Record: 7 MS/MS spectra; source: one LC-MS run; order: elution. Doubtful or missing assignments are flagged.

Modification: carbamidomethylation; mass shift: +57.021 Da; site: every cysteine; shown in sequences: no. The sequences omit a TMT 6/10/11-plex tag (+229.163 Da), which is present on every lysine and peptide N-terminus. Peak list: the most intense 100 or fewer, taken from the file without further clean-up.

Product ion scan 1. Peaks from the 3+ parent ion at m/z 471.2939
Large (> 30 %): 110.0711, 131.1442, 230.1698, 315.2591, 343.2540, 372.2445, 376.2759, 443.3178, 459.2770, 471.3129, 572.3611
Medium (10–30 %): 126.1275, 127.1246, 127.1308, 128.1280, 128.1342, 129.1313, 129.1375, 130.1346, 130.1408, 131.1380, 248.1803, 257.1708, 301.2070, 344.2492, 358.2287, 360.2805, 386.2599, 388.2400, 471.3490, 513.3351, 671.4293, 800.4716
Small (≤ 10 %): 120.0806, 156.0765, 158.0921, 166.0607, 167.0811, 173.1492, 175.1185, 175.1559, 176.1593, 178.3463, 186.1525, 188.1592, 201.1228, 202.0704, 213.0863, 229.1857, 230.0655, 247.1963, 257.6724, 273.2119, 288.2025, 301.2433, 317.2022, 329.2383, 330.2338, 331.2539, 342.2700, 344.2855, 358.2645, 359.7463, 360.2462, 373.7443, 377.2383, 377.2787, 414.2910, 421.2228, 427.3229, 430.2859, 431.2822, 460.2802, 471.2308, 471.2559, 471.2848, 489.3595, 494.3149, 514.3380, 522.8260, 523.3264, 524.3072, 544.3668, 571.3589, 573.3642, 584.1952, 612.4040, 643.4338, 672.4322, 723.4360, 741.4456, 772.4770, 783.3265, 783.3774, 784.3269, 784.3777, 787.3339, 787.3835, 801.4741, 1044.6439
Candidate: SAALVEVHK
Confidence: secure
Close rivals: none in contention
Calculated monoisotopic mass: 1410.8600 Da; Organism: Mus musculus; Precursor neutral mass: 1410.860 Da; Order not shown by the fragments: none
Annotated peaks: whole tag = 230.1698; b4 = 572.3611; y1 = 376.2759; b3 = 459.2770; imm(H) = 110.0711; reporter ion = 131.1442; y2 = 513.3351; reporter ion = 127.1308; reporter ion = 130.1346; y2++ = 257.1708; reporter ion = 129.1313; reporter ion = 127.1246; reporter ion = 126.1275; reporter ion = 128.1280; b6 = 800.4716; reporter ion = 130.1408; b5 = 671.4293; reporter ion = 128.1342; reporter ion = 129.1375; reporter ion = 131.1380; b2 = 388.2400; b4 13C = 573.3642; y3 = 612.4040; a4 = 544.3668; a3 = 431.2822; y1 13C = 377.2787; b6 13C = 801.4741; b3 13C = 460.2802; y4 = 741.4456; b5 13C = 672.4322; y2 13C = 514.3380; b1 = 317.2022; y2++ 13C = 257.6724; a6 = 772.4770; y1-H2O = 358.2645; a5 = 643.4338; y4-H2O = 723.4360

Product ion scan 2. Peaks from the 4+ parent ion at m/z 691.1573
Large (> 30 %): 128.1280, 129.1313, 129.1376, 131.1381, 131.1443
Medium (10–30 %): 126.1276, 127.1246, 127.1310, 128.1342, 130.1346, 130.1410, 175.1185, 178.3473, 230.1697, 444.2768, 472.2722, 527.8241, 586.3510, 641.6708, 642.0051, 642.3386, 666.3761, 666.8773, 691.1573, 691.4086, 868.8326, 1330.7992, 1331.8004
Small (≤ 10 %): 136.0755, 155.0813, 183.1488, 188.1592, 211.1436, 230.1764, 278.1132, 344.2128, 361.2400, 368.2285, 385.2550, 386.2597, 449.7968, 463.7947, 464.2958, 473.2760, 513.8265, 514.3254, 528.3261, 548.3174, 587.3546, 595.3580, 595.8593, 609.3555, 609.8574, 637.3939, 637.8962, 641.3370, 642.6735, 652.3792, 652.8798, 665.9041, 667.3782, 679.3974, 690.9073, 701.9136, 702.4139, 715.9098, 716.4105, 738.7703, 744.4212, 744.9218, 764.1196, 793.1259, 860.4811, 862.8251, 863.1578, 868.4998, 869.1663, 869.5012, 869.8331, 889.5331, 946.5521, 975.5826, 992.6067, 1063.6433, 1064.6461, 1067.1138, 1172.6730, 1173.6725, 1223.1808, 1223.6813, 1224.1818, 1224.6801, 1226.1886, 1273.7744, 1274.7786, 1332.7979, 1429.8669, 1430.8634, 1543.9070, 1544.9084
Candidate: GGQPKQYNVGPLASKYPLR as its M+1 isotope
Confidence: secure
Close rivals: none in contention
Calculated monoisotopic mass: 2759.6055 Da; Organism: Mus musculus; Precursor neutral mass: 2760.600 Da (M+1 peak); Order not shown by the fragments: G1-G2, P4-K5, P11-L12, S14-K15, P17-L18
Annotated peaks: reporter ion = 131.1443; reporter ion = 129.1313; reporter ion = 129.1376; reporter ion = 128.1280; reporter ion = 131.1381; whole tag = 230.1697; reporter ion = 126.1276; b3 = 472.2722; reporter ion = 128.1342; reporter ion = 127.1310; y1 = 175.1185; b8++ = 666.3761; precursor++++ 13C = 691.1573; b6++ = 527.8241; y10 = 1330.7992; precursor++++ 13C2 = 691.4086; b8++ 13C = 666.8773; reporter ion = 130.1410; y10 13C = 1331.8004; reporter ion = 130.1346; reporter ion = 127.1246; y10+++ = 444.2768; y3 = 385.2550; b5++ = 463.7947; b10++ = 744.4212; b6++ 13C = 528.3261; int PL-CO = 183.1488; y9 = 1273.7744; imm(Y) = 136.0755; b7++ = 609.3555; b10++ 13C = 744.9218; y3-NH3 = 368.2285; precursor++++ = 690.9073; y4 = 548.3174; b2 = 344.2128; y7 = 1063.6433; y9 13C = 1274.7786; b7++ 13C = 609.8574; y6 = 992.6067; y3 13C = 386.2597; y10++ = 665.9041; b3 13C = 473.2760; b8++ 13C2 = 667.3782; y7 13C = 1064.6461; b5++ 13C = 464.2958; y11 13C = 1430.8634; y9++ = 637.3939; int PL = 211.1436; int PLASKY = 889.5331; int PKQYN = 860.4811; b9++ = 715.9098; y9++ 13C = 637.8962; int GP = 155.0813; y12 13C = 1544.9084; y12 = 1543.9070; y11 = 1429.8669; y6-NH3 = 975.5826; int ASKY = 679.3974; b9++ 13C = 716.4105; y10 13C2 = 1332.7979; int YN = 278.1132

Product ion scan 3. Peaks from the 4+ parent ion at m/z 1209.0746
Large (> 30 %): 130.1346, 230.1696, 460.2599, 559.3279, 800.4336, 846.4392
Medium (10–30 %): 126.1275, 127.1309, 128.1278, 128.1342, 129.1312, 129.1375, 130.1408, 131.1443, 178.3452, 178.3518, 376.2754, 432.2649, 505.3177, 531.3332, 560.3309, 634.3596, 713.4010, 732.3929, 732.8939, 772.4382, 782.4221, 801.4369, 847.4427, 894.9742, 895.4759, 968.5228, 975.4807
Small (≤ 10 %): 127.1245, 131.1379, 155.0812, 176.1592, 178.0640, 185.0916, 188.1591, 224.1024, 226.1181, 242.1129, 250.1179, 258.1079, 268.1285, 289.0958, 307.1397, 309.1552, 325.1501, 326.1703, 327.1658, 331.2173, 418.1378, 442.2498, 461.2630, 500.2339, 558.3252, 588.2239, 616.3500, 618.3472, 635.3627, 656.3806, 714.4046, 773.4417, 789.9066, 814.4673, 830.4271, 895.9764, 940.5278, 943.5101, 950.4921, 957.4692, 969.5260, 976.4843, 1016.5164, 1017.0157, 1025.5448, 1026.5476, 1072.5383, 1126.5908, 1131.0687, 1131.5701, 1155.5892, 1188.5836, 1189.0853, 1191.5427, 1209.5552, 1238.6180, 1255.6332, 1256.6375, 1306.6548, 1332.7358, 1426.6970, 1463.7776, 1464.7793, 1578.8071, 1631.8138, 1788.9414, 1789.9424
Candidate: TEVPGSPAGTEGNCQEATGPSTVDTQNEPLDMKEPDEEK as its M+1 isotope
Confidence: favoured
Close rivals: TEVPGSPAGTEGNCQ[+0.9840]EATGPSTVDTQNEPLDMKEPDEEK (outside chance); TEVPGSPAGTEGN[+0.9840]CQEATGPSTVDTQNEPLDMKEPDEEK (outside chance)
Organism: Homo sapiens; Precursor neutral mass: 4832.269 Da (M+1 peak)
Annotated peaks (top candidate): b3 = 559.3279; b2 = 460.2599; b6 = 800.4336; y5 = 846.4392; whole tag = 230.1696; reporter ion = 130.1346; reporter ion = 129.1312; y11++ = 894.9742; y3 = 634.3596; reporter ion = 130.1408; reporter ion = 129.1375; a3 = 531.3332; y8++ = 732.3929; y11++ 13C = 895.4759; b3 13C = 560.3309; y1 = 376.2754; reporter ion = 126.1275; a6 = 772.4382; reporter ion = 127.1309; b8 = 968.5228; b5 = 713.4010; b6-H2O = 782.4221; b6 13C = 801.4369; reporter ion = 128.1278; reporter ion = 131.1443; y6 = 975.4807; y8++ 13C = 732.8939; a2 = 432.2649; y5 13C = 847.4427; y2 = 505.3177; reporter ion = 128.1342; int PLDMKE = 943.5101; b2 13C = 461.2630; b11 = 1255.6332; y11 = 1788.9414; b1 = 331.2173; y15++ = 1131.0687; b9 = 1025.5448; y8 = 1463.7776; int CQ = 289.0958; y15++ 13C = 1131.5701; int PGS = 242.1129; int CQE = 418.1378; reporter ion = 127.1245; y11++ 13C2 = 895.9764; y11 13C = 1789.9424; y13++ = 1016.5164; b10 = 1126.5908; y8 13C = 1464.7793; a8 = 940.5278; y16++ = 1188.5836; y16++ 13C = 1189.0853; y7 = 1332.7358; b4 = 656.3806; b8 13C = 969.5260; y3 13C = 635.3627; y13++ 13C = 1017.0157; int PGS-H2O = 224.1024; int MKE = 618.3472; int PG = 155.0812; int PSTVD = 500.2339; reporter ion = 131.1379; y9++ = 789.9066; y12-H2O++ = 950.4921; y6-H2O = 957.4692; int PLDMK = 814.4673; a6 13C = 773.4417; b5 13C = 714.4046; y6 13C = 976.4843; y9 = 1578.8071; int SP = 185.0916; int PAG = 226.1181; y3-H2O = 616.3500; int PAGT = 327.1658; b13 = 1426.6970; b11 13C = 1256.6375; b2-H2O = 442.2498; int EVP = 326.1703; int QE = 258.1079; b9 13C = 1026.5476

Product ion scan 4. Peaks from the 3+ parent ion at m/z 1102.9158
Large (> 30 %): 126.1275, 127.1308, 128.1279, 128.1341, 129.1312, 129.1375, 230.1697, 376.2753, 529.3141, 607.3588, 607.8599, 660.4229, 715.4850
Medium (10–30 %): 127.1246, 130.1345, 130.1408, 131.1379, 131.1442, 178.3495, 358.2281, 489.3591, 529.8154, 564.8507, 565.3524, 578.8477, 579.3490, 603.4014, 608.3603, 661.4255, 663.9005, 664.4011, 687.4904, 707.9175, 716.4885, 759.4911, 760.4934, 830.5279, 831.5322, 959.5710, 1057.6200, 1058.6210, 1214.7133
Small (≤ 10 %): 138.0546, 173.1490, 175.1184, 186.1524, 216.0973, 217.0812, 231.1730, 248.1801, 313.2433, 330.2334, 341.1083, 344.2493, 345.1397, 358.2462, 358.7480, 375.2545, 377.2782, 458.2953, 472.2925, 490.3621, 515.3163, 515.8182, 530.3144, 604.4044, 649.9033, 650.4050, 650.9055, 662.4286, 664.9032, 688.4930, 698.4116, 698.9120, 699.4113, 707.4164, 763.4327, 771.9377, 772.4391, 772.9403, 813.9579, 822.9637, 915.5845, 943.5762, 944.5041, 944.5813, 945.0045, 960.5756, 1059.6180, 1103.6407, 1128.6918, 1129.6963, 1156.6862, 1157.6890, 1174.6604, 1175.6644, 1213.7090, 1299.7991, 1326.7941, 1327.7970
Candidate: QKPMNVGLSETQN[+0.9840]GGMSQEAVGNIK as its M+1 isotope
Confidence: favoured
Close rivals: QKPMNVGLSETQ[+0.9840]NGGMSQEAVGNIK as its M+1 isotope (outside chance)
Organism: Homo sapiens; Precursor neutral mass: 3305.726 Da (M+1 peak)
Annotated peaks (top candidate): whole tag = 230.1697; reporter ion = 128.1279; reporter ion = 128.1341; reporter ion = 127.1308; y4 = 660.4229; y1 = 376.2753; reporter ion = 126.1275; b2 = 715.4850; b7++ = 607.3588; reporter ion = 129.1312; b5++ = 529.3141; b7++ 13C = 607.8599; reporter ion = 129.1375; b5++ 13C = 529.8154; y4 13C = 661.4255; reporter ion = 130.1345; reporter ion = 127.1246; y5 = 759.4911; y2 = 489.3591; b5 = 1057.6200; reporter ion = 131.1442; b1 = 358.2281; reporter ion = 130.1408; y6 = 830.5279; b5 13C = 1058.6210; a2 = 687.4904; b8++ 13C = 664.4011; b2 13C = 716.4885; b7++ 13C2 = 608.3603; b8++ = 663.9005; y3 = 603.4014; y6 13C = 831.5322; b6++ = 578.8477; b6++ 13C = 579.3490; reporter ion = 131.1379; y5 13C = 760.4934; b7 13C = 1214.7133; y7 = 959.5710; b9++ 13C = 707.9175; y1 13C = 377.2782; b9++ = 707.4164; b7 = 1213.7090; whole tag 13C = 231.1730; b5 13C2 = 1059.6180; b10++ 13C = 772.4391; a1 = 330.2334; b2++ = 358.2462; b5++ 13C2 = 530.3144; int TQN[+0.9840] = 345.1397; b6 = 1156.6862; b6 13C = 1157.6890; int SQ = 216.0973; y9 = 1174.6604; b4 = 943.5762; y7 13C = 960.5756; y2 13C = 490.3621; b8++ 13C2 = 664.9032; a2 13C = 688.4930; a6 = 1128.6918; b10++ 13C2 = 772.9403; b8 13C = 1327.7970; b4++ = 472.2925; b9-H2O++ 13C = 698.9120; b8 = 1326.7941; a6 13C = 1129.6963; y9 13C = 1175.6644; b9-H2O++ 13C2 = 699.4113; y4 13C2 = 662.4286; y3 13C = 604.4044; b10++ = 771.9377; b9-H2O++ = 698.4116; b2++ 13C = 358.7480; a4 = 915.5845; b4 13C = 944.5813; int SE = 217.0812

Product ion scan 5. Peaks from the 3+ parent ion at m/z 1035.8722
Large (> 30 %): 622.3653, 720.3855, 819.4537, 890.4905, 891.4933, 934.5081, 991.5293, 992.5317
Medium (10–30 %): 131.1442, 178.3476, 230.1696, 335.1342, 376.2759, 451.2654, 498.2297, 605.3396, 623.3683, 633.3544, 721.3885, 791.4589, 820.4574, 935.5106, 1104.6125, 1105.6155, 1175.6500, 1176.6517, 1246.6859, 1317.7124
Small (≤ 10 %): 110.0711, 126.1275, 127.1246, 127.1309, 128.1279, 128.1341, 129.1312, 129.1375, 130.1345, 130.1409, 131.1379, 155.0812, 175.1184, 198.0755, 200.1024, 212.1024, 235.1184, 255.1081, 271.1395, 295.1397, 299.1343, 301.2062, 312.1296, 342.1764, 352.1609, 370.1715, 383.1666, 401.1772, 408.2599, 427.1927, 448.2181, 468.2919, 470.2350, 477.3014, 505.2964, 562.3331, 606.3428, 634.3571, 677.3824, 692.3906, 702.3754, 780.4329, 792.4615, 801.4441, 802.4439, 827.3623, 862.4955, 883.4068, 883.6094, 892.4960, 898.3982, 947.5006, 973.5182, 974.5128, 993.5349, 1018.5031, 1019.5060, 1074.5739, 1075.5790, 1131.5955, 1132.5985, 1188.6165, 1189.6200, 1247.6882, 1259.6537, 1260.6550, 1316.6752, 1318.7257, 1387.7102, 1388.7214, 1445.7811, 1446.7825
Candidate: AGFQSVAPSGGAGASGGAGAAAALGPGGTPGPPVR as its M+1 isotope
Confidence: secure
Close rivals: none in contention
Calculated monoisotopic mass: 3103.6002 Da; Organism: Homo sapiens; Precursor neutral mass: 3104.595 Da (M+1 peak); Order not shown by the fragments: G2-F3, P8-S9, S15-A18, G19-A20, P26-G27, G28-T29, P30-G31, P32-V34
Annotated peaks: b7 = 890.4905; y11 = 991.5293; b6 = 819.4537; b7 13C = 891.4933; y10 = 934.5081; b5 = 720.3855; y6 = 622.3653; y11 13C = 992.5317; y10 13C = 935.5106; b6 13C = 820.4574; b4 = 633.3544; y12 = 1104.6125; a6 = 791.4589; whole tag = 230.1696; y13 = 1175.6500; y14 = 1246.6859; b5 13C = 721.3885; y6-NH3 = 605.3396; y4-NH3 = 451.2654; reporter ion = 131.1442; y13 13C = 1176.6517; y12 13C = 1105.6155; y15 = 1317.7124; y6 13C = 623.3683; reporter ion = 127.1309; int PSGGAG = 427.1927; reporter ion = 128.1341; reporter ion = 129.1312; y14 13C = 1247.6882; reporter ion = 128.1279; b12 = 1259.6537; b6-H2O = 801.4441; b3 = 505.2964; y4 = 468.2919; b10 = 1131.5955; y15 13C = 1318.7257; y1 = 175.1184; reporter ion = 126.1275; b9 = 1074.5739; reporter ion = 130.1409; int PSGGA = 370.1715; int PSGG = 299.1343; b5-H2O = 702.3754; b11 = 1188.6165; reporter ion = 130.1345; int GP = 155.0812; reporter ion = 129.1375; a5 = 692.3906; b14 = 1387.7102; y17 13C = 1446.7825; a6 13C = 792.4615; a7 = 862.4955; b13 = 1316.6752; b14 13C = 1388.7214; b12 13C = 1260.6550; y11-H2O 13C = 974.5128; y17 = 1445.7811; b10 13C = 1132.5985; b11 13C = 1189.6200; b7 13C2 = 892.4960; y6-NH3 13C = 606.3428; b1 = 301.2062; reporter ion = 131.1379; a3 = 477.3014; int GPG = 212.1024; b4 13C = 634.3571; int AGAA = 271.1395; int AGA = 200.1024; y11-H2O = 973.5182; b9 13C = 1075.5790; y8 = 780.4329; b6-H2O 13C = 802.4439; y11 13C2 = 993.5349; reporter ion = 127.1246

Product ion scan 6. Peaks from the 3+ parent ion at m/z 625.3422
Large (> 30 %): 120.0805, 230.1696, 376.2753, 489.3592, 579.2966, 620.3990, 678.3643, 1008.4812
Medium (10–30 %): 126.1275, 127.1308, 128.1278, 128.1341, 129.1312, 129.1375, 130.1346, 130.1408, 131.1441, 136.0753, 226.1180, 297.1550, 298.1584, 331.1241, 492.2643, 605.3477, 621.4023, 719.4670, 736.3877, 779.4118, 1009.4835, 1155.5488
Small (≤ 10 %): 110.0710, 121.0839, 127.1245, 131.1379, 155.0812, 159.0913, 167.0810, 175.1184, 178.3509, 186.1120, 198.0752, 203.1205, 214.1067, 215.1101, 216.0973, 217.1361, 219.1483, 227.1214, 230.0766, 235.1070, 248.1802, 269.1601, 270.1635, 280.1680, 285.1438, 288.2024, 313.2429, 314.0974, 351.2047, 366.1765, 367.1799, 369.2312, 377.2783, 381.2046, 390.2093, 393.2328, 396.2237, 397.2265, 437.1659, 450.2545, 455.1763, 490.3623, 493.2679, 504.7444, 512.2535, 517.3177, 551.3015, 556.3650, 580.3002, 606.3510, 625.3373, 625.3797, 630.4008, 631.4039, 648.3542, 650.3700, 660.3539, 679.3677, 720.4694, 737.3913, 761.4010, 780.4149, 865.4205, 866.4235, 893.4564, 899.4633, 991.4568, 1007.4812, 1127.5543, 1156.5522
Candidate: YGEVTNDFVMLK
Confidence: secure
Close rivals: none in contention
Calculated monoisotopic mass: 1873.0061 Da; Organism: Homo sapiens; Precursor neutral mass: 1873.005 Da; Order not shown by the fragments: none
Annotated peaks: b7 = 1008.4812; y3 = 620.3990; y1 = 376.2753; y2 = 489.3592; imm(F) = 120.0805; b3 = 579.2966; b4 = 678.3643; whole tag = 230.1696; reporter ion = 130.1408; b7 13C = 1009.4835; reporter ion = 127.1308; y4 = 719.4670; b5 = 779.4118; b8 = 1155.5488; reporter ion = 126.1275; reporter ion = 128.1278; reporter ion = 128.1341; reporter ion = 131.1441; reporter ion = 129.1312; reporter ion = 129.1375; imm(Y) = 136.0753; reporter ion = 130.1346; int TND = 331.1241; y3 13C = 621.4023; b4 13C = 679.3677; b5-H2O = 761.4010; reporter ion = 127.1245; precursor+++ = 625.3373; int ND = 230.0766; b2 = 450.2545; a4 = 650.3700; b6 = 893.4564; b1 = 393.2328; a3 = 551.3015; b3 13C = 580.3002; reporter ion = 131.1379; a8 = 1127.5543; y2 13C = 490.3623; y1 13C = 377.2783; b7-NH3 = 991.4568; b8 13C = 1156.5522; int TN = 216.0973; b5 13C = 780.4149; b4-H2O = 660.3539; y4 13C = 720.4694; imm(F) 13C = 121.0839

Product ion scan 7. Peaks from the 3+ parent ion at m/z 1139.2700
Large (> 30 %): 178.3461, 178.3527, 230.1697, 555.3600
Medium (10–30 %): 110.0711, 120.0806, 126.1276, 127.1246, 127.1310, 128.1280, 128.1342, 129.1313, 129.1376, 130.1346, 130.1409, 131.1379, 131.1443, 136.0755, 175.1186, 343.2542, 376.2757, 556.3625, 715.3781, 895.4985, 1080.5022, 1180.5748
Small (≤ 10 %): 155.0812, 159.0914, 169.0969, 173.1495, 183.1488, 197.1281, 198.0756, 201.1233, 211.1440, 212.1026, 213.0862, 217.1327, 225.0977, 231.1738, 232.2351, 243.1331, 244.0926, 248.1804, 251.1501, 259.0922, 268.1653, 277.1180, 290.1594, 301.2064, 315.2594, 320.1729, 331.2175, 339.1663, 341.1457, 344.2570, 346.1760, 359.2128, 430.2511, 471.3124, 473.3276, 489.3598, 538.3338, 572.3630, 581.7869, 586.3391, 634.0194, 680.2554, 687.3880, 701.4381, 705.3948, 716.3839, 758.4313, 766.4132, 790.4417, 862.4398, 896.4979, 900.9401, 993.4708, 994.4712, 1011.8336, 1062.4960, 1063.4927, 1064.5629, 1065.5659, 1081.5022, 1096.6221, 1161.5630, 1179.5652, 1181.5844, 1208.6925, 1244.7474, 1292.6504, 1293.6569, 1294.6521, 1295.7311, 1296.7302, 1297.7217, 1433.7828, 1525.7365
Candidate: LQDEYDSVLYSIVDLHSITVPQDPAVLR as its M+1 isotope
Confidence: secure
Close rivals: none in contention
Calculated monoisotopic mass: 3413.7921 Da; Organism: Homo sapiens; Precursor neutral mass: 3414.788 Da (M+1 peak); Order not shown by the fragments: Y5-D6, Y10-H16, I18-V20, P21-D23, P24-L27
Annotated peaks: whole tag = 230.1697; y5 = 555.3600; reporter ion = 128.1280; reporter ion = 128.1342; reporter ion = 130.1346; reporter ion = 129.1313; reporter ion = 131.1443; reporter ion = 127.1310; y5 13C = 556.3625; reporter ion = 129.1376; reporter ion = 130.1409; reporter ion = 126.1276; y1 = 175.1186; imm(H) = 110.0711; reporter ion = 131.1379; b1 = 343.2542; reporter ion = 127.1246; b7 = 1080.5022; b8 13C = 1180.5748; imm(Y) = 136.0755; b4 = 715.3781; y8 = 895.4985; b7 13C = 1081.5022; b9 = 1292.6504; b3 = 586.3391; int PAV = 268.1653; a1 = 315.2594; b6 = 993.4708; b6 13C = 994.4712; b9 13C = 1293.6569; b7-H2O = 1062.4960; b8-H2O = 1161.5630; b11-NH3 = 1525.7365; b8 = 1179.5652; b4 13C = 716.3839; whole tag 13C = 231.1738; b8 13C2 = 1181.5844; int PQD = 341.1457; a4 = 687.3880; y5-NH3 = 538.3338; b9 13C2 = 1294.6521; y8 13C = 896.4979; b1 13C = 344.2570; y12 = 1295.7311; b7-H2O 13C = 1063.4927; b2 = 471.3124; y12 13C = 1296.7302; y11 = 1208.6925

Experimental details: The study covers Homo sapiens and Mus musculus. The study profiles proteome, phosphoproteome and enriched kinome of estrogen receptor-positive breast cancer patient-derived xenograft tumors, including ESR1 fusion-driven models, to find kinase reprogramming that could be targeted. Tumors were compared in multiplexed TMT experiments with deep fractionation and by targeted kinobead assays. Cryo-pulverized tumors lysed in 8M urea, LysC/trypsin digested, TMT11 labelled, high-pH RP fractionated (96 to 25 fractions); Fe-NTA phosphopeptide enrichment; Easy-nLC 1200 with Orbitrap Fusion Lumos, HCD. Recorded for this sample: material: patient-derived xenograft tumor; clinical group: ER-positive breast cancer; fraction: 05. The digest was prepared with trypsin. The fragments were produced by HCD.